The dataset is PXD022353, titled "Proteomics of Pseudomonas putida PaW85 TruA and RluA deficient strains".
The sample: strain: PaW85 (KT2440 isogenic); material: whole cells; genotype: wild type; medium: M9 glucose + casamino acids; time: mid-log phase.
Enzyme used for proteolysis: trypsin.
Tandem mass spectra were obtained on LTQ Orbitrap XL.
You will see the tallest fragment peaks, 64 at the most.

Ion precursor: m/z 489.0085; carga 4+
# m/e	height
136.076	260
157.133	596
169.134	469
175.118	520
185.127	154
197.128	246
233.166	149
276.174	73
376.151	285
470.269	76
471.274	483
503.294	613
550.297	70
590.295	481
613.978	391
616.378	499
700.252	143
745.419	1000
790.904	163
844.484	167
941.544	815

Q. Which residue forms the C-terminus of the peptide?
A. The residue is arginine (R).

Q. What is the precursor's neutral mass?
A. Result 1952.005 Da; calc: (m/z − 1.00728) × 4.

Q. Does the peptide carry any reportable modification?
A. Negative.

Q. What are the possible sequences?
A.
#1 LAGMDGHMAKPVELSQLR, 99%

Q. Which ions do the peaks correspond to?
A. 175.118 -> y1, 503.294 -> y4, 616.378 -> y5, 745.419 -> y6, 844.484 -> y7, 941.544 -> y8, 471.274 -> y8^2+, 470.269 -> y12^3+, 790.904 -> y14^2+, 590.295 -> y16^3+, 613.978 -> y17^3+, 185.127 -> b2, 157.133 -> a2, 169.134 -> internal PV-CO, 197.128 -> internal PV